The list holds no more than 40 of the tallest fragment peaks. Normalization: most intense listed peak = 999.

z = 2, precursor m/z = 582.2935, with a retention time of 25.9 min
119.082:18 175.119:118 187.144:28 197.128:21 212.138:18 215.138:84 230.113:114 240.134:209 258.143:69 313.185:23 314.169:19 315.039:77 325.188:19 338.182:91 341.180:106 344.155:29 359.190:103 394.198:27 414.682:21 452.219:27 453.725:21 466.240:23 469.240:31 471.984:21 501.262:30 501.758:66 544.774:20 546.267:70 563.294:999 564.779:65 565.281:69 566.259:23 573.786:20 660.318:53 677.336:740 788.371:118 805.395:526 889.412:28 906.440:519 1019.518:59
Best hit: GSLTQNPQYR 99%
Precursor error: -0.5 ppm
Explained intensity: 90%
Bond coverage: 8 of 9
Protein: Calpain-13 (CAPN13, Q6MZZ7)
Position in protein: 100-109
Labelled peaks: y1 (175.119), internal LT-CO (187.144), internal LT-H2O (197.128), internal LT (215.138), internal TQ (230.113), b3-H2O (240.134), b3 (258.143), y2 (338.182), b4-H2O (341.180), internal TQN (344.155), b4 (359.190), y7^2 (453.725), y3 (466.240), b5-H2O (469.240), y8-H2O^2 (501.262), y8-NH3^2 (501.758), y9-H2O^2 (544.774), y4-NH3 (546.267), y4 (563.294), p-NH3^2 (573.786), y5 (677.336), y6-NH3 (788.371), y6 (805.395), y7-NH3 (889.412), y7 (906.440), y8 (1019.518)

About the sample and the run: Sample organism: Homo sapiens. Note that fragmentation was by HCD.